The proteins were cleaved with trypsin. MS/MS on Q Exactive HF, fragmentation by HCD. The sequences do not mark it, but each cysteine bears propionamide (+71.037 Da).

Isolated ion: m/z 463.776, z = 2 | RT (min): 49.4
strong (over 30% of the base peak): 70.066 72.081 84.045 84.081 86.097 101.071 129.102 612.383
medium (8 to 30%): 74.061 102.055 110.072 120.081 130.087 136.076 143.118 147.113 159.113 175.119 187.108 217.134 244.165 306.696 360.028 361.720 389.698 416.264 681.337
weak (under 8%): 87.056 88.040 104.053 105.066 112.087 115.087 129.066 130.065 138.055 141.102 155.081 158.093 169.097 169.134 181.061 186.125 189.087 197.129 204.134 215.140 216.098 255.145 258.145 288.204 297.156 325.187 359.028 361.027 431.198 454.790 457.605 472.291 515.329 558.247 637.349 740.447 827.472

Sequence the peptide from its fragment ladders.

Since the precursor at m/z 463.776 has charge 2+, its neutral mass is 925.537 Da.

y ladder from the C-terminus, baseline water + proton = 19.018:
y1 175.119: +156.101 = R
y2 288.204: +113.085 = L/I
y3 416.264: +128.060 = Q
y4 515.329: +99.065 = V
y5 612.383: +97.054 = P
y6 740.447: +128.064 = Q
y7 827.472: +87.025 = S
MH+ minus the last y ion: 99.07 = V

VSQPVQLR matches; calculated mass 925.535 Da. The steps do not tell L from I, so the letters chosen there are not shown by the ladders.

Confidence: 0.99
Peaks accounted for: 70.07 -> immonium P | 72.08 -> immonium V | 612.38 -> y5 | 86.10 -> immonium L/I | 101.07 -> immonium Q | 84.05 -> immonium Q-NH3 | 175.12 -> y1 | 306.70 -> y5^2 | 416.26 -> y3 | 159.11 -> a2 | 187.11 -> b2 | 297.16 -> b3-H2O | 216.10 -> internal SQ | 288.20 -> y2 | 740.45 -> y6 | 827.47 -> y7 | 169.10 -> b2-H2O | 112.09 -> immonium R-NH3 | 197.13 -> internal PV | 515.33 -> y4 | 158.09 -> y1-NH3 | 325.19 -> internal QPV | 169.13 -> internal PV-CO